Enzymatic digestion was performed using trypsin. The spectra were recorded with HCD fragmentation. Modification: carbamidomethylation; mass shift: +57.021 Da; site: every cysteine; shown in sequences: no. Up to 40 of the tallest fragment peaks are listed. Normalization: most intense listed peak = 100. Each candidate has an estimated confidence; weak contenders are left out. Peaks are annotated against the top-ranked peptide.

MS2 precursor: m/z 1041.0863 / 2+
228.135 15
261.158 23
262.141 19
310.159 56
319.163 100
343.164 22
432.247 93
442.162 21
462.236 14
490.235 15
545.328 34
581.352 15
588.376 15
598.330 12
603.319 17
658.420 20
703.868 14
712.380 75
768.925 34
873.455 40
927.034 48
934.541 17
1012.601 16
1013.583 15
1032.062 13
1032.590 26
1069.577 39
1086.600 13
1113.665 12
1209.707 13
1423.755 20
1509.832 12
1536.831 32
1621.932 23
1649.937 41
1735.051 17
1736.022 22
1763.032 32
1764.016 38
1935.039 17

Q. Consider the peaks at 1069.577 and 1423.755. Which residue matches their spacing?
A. The spacing comes out at 354.178. That corresponds to lysine (K) with biotinylation, residue mass 354.173.

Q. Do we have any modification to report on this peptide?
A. Yes. Mods: biotinylation on K10.

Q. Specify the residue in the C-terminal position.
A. Residue: lysine (K).

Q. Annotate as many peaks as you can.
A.
y2 +DK 262.141
y3 +G 319.163
y4 +I 432.247
y5 +I 545.328
y6 +L 658.420
y7 +K[Biotin] 1012.601
y14^2+ 927.034
b3 +LDN 343.164
b4 +F 490.235
b5 +I 603.319
b7 +NR 873.455
b9 +PV 1069.577
b10 +K[Biotin] 1423.755
b10^2+ 712.380
b11 +L 1536.831
b11^2+ 768.925
b12 +I 1649.937
b13 +I 1763.032
b15 +GD 1935.039
b10-NH3^2+ 703.868
a4 462.236
a12 1621.932
prec-H2O^2+ 1032.062
prec-NH3^2+ 1032.590
int IN 228.135
int K[Biotin]LI 581.352

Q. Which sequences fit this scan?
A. LDNFINRPVK[Biotin]LIIGDK (confidence 90%)

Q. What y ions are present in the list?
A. y2, y3, y4, y5, y6, y7 and y14.

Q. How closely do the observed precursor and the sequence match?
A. The m/z calculates to 1041.0824, so the error is +3.7 ppm.